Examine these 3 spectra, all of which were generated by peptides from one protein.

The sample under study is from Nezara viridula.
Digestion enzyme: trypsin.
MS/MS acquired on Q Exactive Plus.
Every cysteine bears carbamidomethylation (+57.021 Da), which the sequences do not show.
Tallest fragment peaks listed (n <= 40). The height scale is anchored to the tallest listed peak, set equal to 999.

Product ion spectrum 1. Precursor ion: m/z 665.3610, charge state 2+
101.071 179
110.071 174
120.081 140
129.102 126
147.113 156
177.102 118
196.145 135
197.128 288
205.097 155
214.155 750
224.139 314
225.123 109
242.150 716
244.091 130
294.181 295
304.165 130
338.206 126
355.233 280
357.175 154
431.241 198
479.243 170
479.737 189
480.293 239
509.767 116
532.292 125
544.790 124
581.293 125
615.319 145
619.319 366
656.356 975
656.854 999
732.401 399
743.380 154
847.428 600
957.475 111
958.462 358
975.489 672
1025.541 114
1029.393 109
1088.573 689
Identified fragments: 101.071 is a1, 110.071 is imm. H, 120.081 is imm. F, 129.102 is y1-H2O, 147.113 is y1, 214.155 is a2, 224.139 is b2-H2O, 225.123 is b2-NH3, 242.150 is b2, 244.091 is int QD, 294.181 is y2, 338.206 is b3-NH3, 355.233 is b3, 357.175 is int IQD, 431.241 is y3, 479.243 is y8-H2O++, 479.737 is y8-NH3++, 509.767 is b9-H2O++, 532.292 is y4, 544.790 is y9++, 581.293 is b5-NH3, 619.319 is y5, 656.356 is parent-H2O++, 656.854 is parent-NH3++, 732.401 is y6, 847.428 is y7, 957.475 is y8-H2O, 958.462 is y8-NH3, 975.489 is y8, 1088.573 is y9
Likeliest peptide: QLIQDLSTHFK
Posterior probability: 0.99
Runners-up: none in contention

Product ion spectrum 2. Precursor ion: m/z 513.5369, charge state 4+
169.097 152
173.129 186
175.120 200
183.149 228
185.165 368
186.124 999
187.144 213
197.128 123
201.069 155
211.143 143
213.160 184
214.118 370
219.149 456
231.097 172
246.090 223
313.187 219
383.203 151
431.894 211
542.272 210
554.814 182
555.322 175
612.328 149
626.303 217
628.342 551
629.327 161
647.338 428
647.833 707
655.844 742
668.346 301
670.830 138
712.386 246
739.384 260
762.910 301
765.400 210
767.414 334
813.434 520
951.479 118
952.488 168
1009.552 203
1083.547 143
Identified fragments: 175.120 is y1, 185.165 is int VL-CO, 186.124 is a2, 213.160 is int VL, 214.118 is b2, 313.187 is b3, 554.814 is y9++, 612.328 is y10++, 655.844 is y11++, 668.346 is y5, 712.386 is y12++, 762.910 is y13++, 767.414 is y6, 813.434 is y14++, 1009.552 is y8
Likeliest peptide: NVVLTTISDVNKVNEHIR
Posterior probability: 0.99
Runners-up: none in contention

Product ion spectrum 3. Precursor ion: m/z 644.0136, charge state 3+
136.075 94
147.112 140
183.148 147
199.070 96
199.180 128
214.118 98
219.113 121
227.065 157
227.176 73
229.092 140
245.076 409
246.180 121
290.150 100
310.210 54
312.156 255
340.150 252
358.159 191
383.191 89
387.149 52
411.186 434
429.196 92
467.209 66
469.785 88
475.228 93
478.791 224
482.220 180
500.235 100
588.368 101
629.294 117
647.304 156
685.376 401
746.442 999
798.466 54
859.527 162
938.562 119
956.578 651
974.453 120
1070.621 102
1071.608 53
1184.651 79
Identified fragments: 147.112 is y1, 214.118 is int VN, 219.113 is int AF, 227.065 is b2-H2O, 229.092 is int NN, 245.076 is b2, 246.180 is y2, 290.150 is int AAF, 340.150 is b3-H2O, 358.159 is b3, 411.186 is b4-H2O, 429.196 is b4, 469.785 is y10-H2O++, 475.228 is int FVNN, 478.791 is y10++, 482.220 is b5-H2O, 500.235 is b5, 588.368 is y6, 629.294 is b6-H2O, 647.304 is b6, 746.442 is y8, 859.527 is y9, 938.562 is y10-H2O, 956.578 is y10, 974.453 is b9, 1070.621 is y11, 1184.651 is y12
Likeliest peptide: EDIAAFVNNPLTGSAALVK
Posterior probability: 0.99
Runners-up: none in contention

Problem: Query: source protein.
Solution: Uncharacterized protein (NEZAVI_LOCUS7854, A0A9P0MPH9).

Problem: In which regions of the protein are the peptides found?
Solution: QLIQDLSTHFK (118-128), EDIAAFVNNPLTGSAALVK (129-147), NVVLTTISDVNKVNEHIR (155-172).

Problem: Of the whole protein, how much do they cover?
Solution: Coverage 19% (48/258 residues).